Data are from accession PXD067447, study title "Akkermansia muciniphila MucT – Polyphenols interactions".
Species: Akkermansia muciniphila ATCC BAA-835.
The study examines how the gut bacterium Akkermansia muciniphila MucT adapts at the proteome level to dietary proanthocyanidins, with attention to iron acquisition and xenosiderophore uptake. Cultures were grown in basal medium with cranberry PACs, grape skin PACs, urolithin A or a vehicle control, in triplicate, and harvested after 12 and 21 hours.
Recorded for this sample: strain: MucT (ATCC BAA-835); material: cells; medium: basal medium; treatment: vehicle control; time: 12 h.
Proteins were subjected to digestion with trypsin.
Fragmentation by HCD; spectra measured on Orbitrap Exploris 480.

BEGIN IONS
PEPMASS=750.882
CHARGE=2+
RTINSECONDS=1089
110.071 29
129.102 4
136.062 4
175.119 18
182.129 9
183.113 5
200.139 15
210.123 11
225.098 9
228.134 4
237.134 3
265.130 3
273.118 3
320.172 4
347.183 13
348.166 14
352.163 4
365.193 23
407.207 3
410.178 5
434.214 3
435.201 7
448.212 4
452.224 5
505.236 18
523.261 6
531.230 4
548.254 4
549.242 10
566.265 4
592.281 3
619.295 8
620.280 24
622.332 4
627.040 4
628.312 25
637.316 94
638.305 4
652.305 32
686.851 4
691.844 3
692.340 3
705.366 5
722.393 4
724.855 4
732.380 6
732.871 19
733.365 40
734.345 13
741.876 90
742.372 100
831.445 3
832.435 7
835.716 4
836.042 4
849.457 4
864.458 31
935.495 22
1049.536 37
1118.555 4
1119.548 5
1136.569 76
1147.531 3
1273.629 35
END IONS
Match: QVHSNAIVFGGTDR
Assignment confidence: very strong, 99%
Modified residues: none; Matched intensity: 79%; Measured neutral mass: 1499.749 Da; Order not shown by the fragments: I7-V8, G11-D13
Identified fragments: 110.071 immonium H, 175.119 y1+, 200.139 a2+, 210.123 b2-H2O+, 225.098 HS internal, 228.134 b2+, 237.134 VH internal, 273.118 y2-NH3+, 347.183 b3-H2O+, 348.166 b3-NH3+, 365.193 b3+, 410.178 HSNA internal, 434.214 b4-H2O+, 435.201 b4-NH3+, 448.212 y4+, 452.224 b4+, 505.236 y5+, 548.254 b5-H2O+, 549.242 b5-NH3+, 566.265 b5+, 619.295 b6-H2O+, 620.280 b6-NH3+, 628.312 y12-H2O++, 652.305 y6+, 686.851 y13++, 732.380 b7-H2O+, 733.365 b7-NH3+, 734.345 y7-NH3+, 741.876 p-H2O++, 742.372 p-NH3++, 831.445 b8-H2O+, 832.435 b8-NH3+, 849.457 b8+, 864.458 y8+, 935.495 y9+, 1049.536 y10+, 1118.555 y11-H2O+, 1119.548 y11-NH3+, 1136.569 y11+, 1273.629 y12+